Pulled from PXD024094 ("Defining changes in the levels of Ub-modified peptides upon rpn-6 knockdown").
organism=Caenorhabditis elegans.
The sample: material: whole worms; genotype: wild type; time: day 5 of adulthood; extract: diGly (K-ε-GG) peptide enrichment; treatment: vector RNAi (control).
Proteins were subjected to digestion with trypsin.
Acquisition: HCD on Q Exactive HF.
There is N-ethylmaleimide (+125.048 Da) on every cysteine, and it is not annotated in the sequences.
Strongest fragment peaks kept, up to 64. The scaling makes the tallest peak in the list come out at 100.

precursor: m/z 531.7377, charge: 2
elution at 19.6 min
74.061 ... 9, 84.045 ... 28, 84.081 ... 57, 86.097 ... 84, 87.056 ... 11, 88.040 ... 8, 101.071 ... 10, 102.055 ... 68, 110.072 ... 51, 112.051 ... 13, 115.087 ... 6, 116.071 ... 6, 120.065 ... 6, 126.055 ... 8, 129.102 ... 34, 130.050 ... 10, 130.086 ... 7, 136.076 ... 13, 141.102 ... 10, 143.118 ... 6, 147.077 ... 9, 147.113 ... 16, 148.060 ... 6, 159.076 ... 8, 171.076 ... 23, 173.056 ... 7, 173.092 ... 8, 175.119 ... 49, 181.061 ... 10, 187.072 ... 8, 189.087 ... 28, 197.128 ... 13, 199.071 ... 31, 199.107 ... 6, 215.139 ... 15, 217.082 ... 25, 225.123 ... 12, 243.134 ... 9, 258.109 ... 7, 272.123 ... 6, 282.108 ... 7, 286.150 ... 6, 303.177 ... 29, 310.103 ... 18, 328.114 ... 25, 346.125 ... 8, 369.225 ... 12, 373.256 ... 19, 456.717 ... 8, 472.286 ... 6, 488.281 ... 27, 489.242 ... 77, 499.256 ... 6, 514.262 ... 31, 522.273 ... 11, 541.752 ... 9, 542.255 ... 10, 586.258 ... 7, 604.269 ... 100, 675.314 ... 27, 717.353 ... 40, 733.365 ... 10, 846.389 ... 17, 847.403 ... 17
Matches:
- ESELDGEQR (confidence 0.99)
Mods: none; Formula: C41H67N13O20; Monoisotopic mass: 1061.4625 Da; Matched intensity: 55%; Protein's organism: Caenorhabditis elegans; Observed mass: 1061.461 Da; Termini: one end was not made by the enzyme; Stretches of unproven order: E1-S2, G6-E7
Fragment ions: 175.119: y1, 303.177: y2, 489.242: y4, 604.269: y5, 717.353: y6, 846.389: y7, 217.082: b2, 346.125: b3, 286.150: y2-NH3, 586.258: y5-H2O, 199.071: b2-H2O, 328.114: b3-H2O, 102.055: a1, 189.087: a2, 159.076: internal GE-CO, 173.056: internal DG, 187.072: internal GE, 215.139: internal EL-CO, 225.123: internal EL-H2O, 243.134: internal EL, 258.109: internal EQ, 84.045: E-H2O immonium, 86.097: L/I immonium, 88.040: D immonium, 101.071: Q immonium